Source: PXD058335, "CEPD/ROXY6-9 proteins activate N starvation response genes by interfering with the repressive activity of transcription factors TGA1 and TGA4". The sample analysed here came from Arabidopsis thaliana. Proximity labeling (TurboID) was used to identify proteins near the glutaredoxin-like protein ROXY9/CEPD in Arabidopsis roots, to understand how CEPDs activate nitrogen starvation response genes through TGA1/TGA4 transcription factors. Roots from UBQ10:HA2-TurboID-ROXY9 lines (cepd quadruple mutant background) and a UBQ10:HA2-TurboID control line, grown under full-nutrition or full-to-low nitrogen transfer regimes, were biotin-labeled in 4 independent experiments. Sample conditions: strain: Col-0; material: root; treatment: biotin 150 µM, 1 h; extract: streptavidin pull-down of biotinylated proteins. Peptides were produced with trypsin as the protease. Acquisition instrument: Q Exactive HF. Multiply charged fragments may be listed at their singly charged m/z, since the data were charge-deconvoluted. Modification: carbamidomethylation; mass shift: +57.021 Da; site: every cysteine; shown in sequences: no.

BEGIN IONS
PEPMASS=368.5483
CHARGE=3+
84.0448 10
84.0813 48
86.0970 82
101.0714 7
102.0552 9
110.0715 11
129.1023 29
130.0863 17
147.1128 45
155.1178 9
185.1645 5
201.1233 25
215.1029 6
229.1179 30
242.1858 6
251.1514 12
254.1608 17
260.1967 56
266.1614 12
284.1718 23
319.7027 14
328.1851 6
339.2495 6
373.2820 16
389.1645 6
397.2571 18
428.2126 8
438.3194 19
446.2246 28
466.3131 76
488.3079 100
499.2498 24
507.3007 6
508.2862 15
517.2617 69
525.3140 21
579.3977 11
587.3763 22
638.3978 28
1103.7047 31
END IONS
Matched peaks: y1 +K 147.1128, y2 +L 260.1967, y3 +I 373.2820, y4 +D 488.3079, y5 +V 587.3763, b4 446.2246, b5 +A 517.2617, y1-H2O 129.1023, y1-NH3 130.0863, y2-H2O 242.1858, b4-H2O 428.2126, b4-NH3^2 215.1029, b5-H2O 499.2498, internal DI-CO 201.1233, internal DI 229.1179, internal VDI 328.1851, internal TSEA 389.1645, imm(E-H2O) 84.0448, imm(K-NH3) 84.0813, imm(L/I) 86.0970, imm(E) 102.0552
Possible sequences:
* KTSEAVDILK, 99%
Chemical formula: C48H86N12O17; Calculated mass: 1102.6234 Da; Error: -0.3 ppm; Explained intensity: 65%; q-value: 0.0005; Order not fixed by the main ion series: K1-E4